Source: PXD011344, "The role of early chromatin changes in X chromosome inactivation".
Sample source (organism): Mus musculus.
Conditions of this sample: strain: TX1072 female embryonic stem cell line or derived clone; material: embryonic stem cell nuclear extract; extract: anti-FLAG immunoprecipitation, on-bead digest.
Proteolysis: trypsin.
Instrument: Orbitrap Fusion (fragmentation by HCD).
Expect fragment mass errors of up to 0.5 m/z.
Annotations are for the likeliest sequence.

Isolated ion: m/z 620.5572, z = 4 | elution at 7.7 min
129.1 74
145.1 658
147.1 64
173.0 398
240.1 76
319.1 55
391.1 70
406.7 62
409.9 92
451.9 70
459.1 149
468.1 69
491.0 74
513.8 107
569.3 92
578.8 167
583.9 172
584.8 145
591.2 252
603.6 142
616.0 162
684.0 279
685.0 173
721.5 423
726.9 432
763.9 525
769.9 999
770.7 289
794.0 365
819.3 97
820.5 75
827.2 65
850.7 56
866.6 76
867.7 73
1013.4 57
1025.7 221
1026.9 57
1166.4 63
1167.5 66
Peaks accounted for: 391.1 [y3 +SER] | 591.2 [y5 +AE] | 819.3 [y7 +VE] | 409.9 [y7^2+] | 1166.4 [y10 +PSY] | 583.9 [y10^2+] | 1025.7 [y18^2+] | 684.0 [y18^3+] | 726.9 [y19^3+ +Q] | 769.9 [y20^3+ +E] | 173.0 [b2 +TA] | 1167.5 [b11-H2O] | 145.1 [a2]
Likeliest peptide: TAEQTSEGRPKKPSYVEAESER
ID confidence: probable
Modified residues: none | Molecular formula: C103H167N31O40 | Precursor error: +0.4 ppm | Bonds covered: 7 of 21 | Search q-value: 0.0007 | Protein: Protein cordon-bleu (Cobl, Q5NBX1) | Position in protein: 1205-1226 | Neutral mass: 2478.200 Da